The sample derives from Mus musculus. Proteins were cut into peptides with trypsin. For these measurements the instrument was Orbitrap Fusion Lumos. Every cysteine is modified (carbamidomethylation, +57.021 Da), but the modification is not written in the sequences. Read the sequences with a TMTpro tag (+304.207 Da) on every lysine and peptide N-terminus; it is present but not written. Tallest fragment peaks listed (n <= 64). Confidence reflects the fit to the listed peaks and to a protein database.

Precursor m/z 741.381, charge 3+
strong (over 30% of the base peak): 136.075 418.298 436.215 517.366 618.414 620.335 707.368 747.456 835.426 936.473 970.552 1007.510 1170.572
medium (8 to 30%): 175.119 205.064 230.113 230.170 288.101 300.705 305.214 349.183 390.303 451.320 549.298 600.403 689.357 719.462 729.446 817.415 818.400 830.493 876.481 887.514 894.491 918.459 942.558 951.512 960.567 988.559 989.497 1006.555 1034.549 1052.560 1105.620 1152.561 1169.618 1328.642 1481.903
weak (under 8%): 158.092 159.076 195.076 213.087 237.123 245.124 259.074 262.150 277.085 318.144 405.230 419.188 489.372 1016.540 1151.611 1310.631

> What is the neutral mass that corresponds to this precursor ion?
The m/z less the proton mass (1.00728), all multiplied by 3, is 2221.121 Da.

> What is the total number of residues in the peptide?
18 residues long.

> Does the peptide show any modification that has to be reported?
Yes: oxidation on M5.

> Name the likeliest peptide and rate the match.
  LVTEM[+15.9949]GTYATQSALSSSR | very strong, 99%

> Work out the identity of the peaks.
175.119 = y1+; 262.150 = y2+; 349.183 = y3+; 436.215 = y4+; 549.298 = y5+; 620.335 = y6+; 707.368 = y7+; 835.426 = y8+; 936.473 = y9+; 1007.510 = y10+; 1170.572 = y11+; 1328.642 = y13+; 418.298 = b1+; 517.366 = b2+; 618.414 = b3+; 747.456 = b4+; 894.491 = b5+; 951.512 = b6+; 1052.560 = b7+; 158.092 = y1-NH3+; 245.124 = y2-NH3+; 419.188 = y4-NH3+; 689.357 = y7-H2O+; 817.415 = y8-H2O+; 818.400 = y8-NH3+; 918.459 = y9-H2O+; 989.497 = y10-H2O+; 1152.561 = y11-H2O+; 1310.631 = y13-H2O+; 600.403 = b3-H2O+; 729.446 = b4-H2O+; 830.493 = b5-CH4SO+; 876.481 = b5-H2O+; 887.514 = b6-CH4SO+; 988.559 = b7-CH4SO+; 1034.549 = b7-H2O+; 390.303 = a1+; 489.372 = a2+; 719.462 = a4+; 159.076 = int. GT; 205.064 = int. M[+15.9949]G; 230.113 = int. TQ; 259.074 = int. EM[+15.9949]-H2O; 277.085 = int. EM[+15.9949]; 136.075 = immonium Y; 305.214 = cleaved tag

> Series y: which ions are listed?
y1, y2, y3, y4, y5, y6, y7, y8, y9, y10, y11 and y13.